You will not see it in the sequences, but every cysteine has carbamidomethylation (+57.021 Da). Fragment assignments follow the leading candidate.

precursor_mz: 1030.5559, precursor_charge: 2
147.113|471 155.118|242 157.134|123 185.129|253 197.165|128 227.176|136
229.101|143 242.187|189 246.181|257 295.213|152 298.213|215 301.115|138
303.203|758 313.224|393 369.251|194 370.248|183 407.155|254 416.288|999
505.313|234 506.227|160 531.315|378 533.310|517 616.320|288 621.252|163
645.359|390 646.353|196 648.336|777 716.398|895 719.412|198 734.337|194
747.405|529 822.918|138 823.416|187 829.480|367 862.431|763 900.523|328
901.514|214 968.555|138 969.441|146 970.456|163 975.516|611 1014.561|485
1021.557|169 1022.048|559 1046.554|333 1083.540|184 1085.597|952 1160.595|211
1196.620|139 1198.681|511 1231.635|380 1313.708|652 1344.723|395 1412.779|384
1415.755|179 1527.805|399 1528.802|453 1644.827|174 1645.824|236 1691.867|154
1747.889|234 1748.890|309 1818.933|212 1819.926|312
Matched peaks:
147.113 y1 +K
246.181 y2 +V
303.203 y3 +G
416.288 y4 +L
531.315 y5 +D
645.359 y6 +N
716.398 y7 +A
829.480 y8 +I
900.523 y9 +A
1014.561 y10 +N
1085.597 y11 +A
1198.681 y12 +I
1313.708 y13 +D
1412.779 y14 +V
1527.805 y15 +D
1747.889 y17 +GY
1818.933 y18 +A
242.187 b2 +KL
313.224 b3 +A
370.248 b4 +G
533.310 b5 +Y
648.336 b6 +D
747.405 b7 +V
862.431 b8 +D
975.516 b9 +I
1046.554 b10 +A
1160.595 b11 +N
1231.635 b12 +A
616.320 b12²⁺
1344.723 b13 +I
1415.755 b14 +A
1644.827 b16 +ND
822.918 b16²⁺
295.213 b3-H2O
505.313 a5
719.412 a7
1021.557 precursor-H2O²⁺
1022.048 precursor-NH3²⁺
157.134 internal LA-CO
185.129 internal LA
301.115 internal AND
407.155 internal AGYD
646.353 y6+i
823.416 b16²⁺+i
901.514 y9+i
1528.802 y15+i
1645.824 b16+i
1748.890 y17+i
1819.926 y18+i
First choice: KLAGYDVDIANAIANDLGVK
Estimated probability: 0.99
PTMs: none; Elemental formula: C91H150N24O30; Theoretical neutral mass: 2059.0950 Da; Bonds covered: 18 of 19; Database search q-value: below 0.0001; Measured neutral mass: 2059.097 Da; Order not fixed by the main ion series: K1-L2

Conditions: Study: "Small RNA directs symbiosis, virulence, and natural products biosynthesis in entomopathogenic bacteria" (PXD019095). Source species: Photorhabdus laumondii. Digest: trypsin. The mass spectrometer used for acquisition was Q Exactive.